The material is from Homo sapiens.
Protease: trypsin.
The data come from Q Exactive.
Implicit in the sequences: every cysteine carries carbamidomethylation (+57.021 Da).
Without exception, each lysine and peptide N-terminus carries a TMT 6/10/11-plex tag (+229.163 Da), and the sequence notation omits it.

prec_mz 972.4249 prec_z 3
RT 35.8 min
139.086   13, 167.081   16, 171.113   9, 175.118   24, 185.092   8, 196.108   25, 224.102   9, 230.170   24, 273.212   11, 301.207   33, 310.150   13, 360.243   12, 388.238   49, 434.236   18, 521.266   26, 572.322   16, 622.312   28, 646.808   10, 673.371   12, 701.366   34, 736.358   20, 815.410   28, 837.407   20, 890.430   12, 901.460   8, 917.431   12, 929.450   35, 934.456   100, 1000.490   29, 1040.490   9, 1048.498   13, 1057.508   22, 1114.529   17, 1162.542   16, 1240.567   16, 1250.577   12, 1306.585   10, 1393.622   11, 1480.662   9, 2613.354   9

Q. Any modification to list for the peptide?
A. Yes (phosphorylation on S12).

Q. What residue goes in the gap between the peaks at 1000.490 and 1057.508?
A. Peak-to-peak difference 57.018; matches glycine (G), residue mass 57.021.

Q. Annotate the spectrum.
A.
175.12,y1 +R
434.24,y4 +GTT
521.27,y5 +S
622.31,y6 +T
736.36,y7 +N
837.41,y8 +T
934.46,y9 +P
1048.50,y10 +N
1162.54,y12 +GG
1306.59,y14 +GS
1393.62,y15 +S
1480.66,y16 +S
301.21,b1 +A
388.24,b2 +S
572.32,b4 +PS
701.37,b5 +E
815.41,b6 +N
929.45,b7 +N
1000.49,b8 +A
1057.51,b9 +G
1114.53,b10 +G
917.43,y9-NH3
1040.49,b9-NH3
1240.57,b12-H3PO4
273.21,a1
360.24,a2
673.37,a5
901.46,a7
167.08,internal SP-H2O
185.09,internal SP
230.17,whole tag

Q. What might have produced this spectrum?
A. ASPSENNAGGGS[Phospho]PSSGSGGNPTNTSGTTR (confidence 0.98)

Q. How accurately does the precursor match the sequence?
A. The computed m/z is 972.4249; the error is therefore 0.0 ppm.

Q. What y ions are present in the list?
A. y1, y4, y5, y6, y7, y8, y9, y10, y12, y14, y15 and y16.